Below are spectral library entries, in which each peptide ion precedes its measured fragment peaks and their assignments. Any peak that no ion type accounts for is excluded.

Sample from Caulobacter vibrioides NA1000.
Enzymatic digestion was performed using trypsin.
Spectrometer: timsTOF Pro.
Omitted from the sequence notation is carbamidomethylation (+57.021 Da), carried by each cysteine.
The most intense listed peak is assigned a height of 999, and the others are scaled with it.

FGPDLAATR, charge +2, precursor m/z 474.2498
276.1652/94 y2
347.2025/221 y3
401.2180/165 y4-NH3
418.2408/564 y4
531.3257/594 y5
646.3541/999 y6
743.4062/426 y7
800.4240/396 y8
Match confidence: 99%

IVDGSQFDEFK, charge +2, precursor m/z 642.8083
213.1600/23 b2
294.1800/28 y2
328.1870/55 b3
385.2090/18 b4
388.1440/11 int(DGSQ)
405.2123/16 y3-H2O
423.2213/64 y3
472.2404/27 b5
520.2318/20 y4-H2O
538.2491/75 y4
582.2791/17 b6-H2O
600.2964/17 b6
633.8025/16 prec-H2O++
685.3198/71 y5
747.3673/11 b7
813.3799/111 y6
900.4069/66 y7
957.4302/257 y8
991.4257/14 b9
1054.4434/81 y9-H2O
1072.4569/999 y9
1153.5072/30 y10-H2O
1171.5227/266 y10
1284.6102/163 prec
Match confidence: 99%

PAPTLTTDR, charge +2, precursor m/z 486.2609
367.1971/76 b4
402.2157/999 y7++
492.2394/497 y4
605.3264/485 y5
706.3726/704 y6
803.4282/967 y7
856.4490/112 y8-H2O
874.4617/478 y8
Match confidence: 99%

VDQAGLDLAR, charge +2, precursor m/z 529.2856
244.0924/46 int(DQ)
246.1548/24 y2
286.1405/16 int(GLD)
315.1284/28 int(DQA)
315.1671/21 a3
325.1499/21 b3-H2O
342.2154/12 y3-NH3
343.1607/85 b3
359.2392/167 y3
372.1490/22 int(DQAG)
386.2038/14 a4
396.1866/15 b4-H2O
414.1985/58 b4
456.2531/22 y4-H2O
457.2416/21 y4-NH3
471.2194/14 b5
471.2372/27 y9-NH3++
474.2659/306 y4
587.3502/146 y5
627.3452/14 y6-NH3
644.3713/999 y6
715.4083/780 y7
825.4574/254 y8-H2O
826.4390/94 y8-NH3
843.4675/235 y8
941.4697/50 y9-NH3
958.4934/245 y9
Match confidence: 99%